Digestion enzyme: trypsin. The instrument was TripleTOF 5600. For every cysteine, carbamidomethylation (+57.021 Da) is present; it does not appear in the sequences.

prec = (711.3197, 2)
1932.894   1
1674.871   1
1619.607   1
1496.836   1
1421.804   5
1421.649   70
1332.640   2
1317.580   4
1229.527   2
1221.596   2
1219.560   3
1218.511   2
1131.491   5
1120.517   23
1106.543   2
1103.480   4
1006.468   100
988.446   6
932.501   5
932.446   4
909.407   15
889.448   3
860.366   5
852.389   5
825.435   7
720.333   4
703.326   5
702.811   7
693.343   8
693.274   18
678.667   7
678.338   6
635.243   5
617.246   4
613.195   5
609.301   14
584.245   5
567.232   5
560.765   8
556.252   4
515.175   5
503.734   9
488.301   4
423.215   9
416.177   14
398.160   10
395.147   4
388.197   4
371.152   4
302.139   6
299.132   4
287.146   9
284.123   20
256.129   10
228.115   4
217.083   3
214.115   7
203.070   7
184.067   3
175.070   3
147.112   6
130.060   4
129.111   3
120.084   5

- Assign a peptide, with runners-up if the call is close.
  DSVNPGDQWFEK (99%)

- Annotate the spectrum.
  {"147.112": "y1", "175.070": "a2", "284.123": "b3-H2O", "302.139": "b3", "398.160": "b4-H2O", "416.177": "b4", "503.734": "y8²⁺", "560.765": "y9²⁺", "584.245": "int(PGDQW)", "609.301": "y4", "702.811": "precursor-NH3²⁺", "720.333": "y5-NH3", "852.389": "y6", "909.407": "y7", "988.446": "y8-H2O", "1006.468": "y8", "1103.480": "y9-NH3", "1120.517": "y9", "1219.560": "y10"}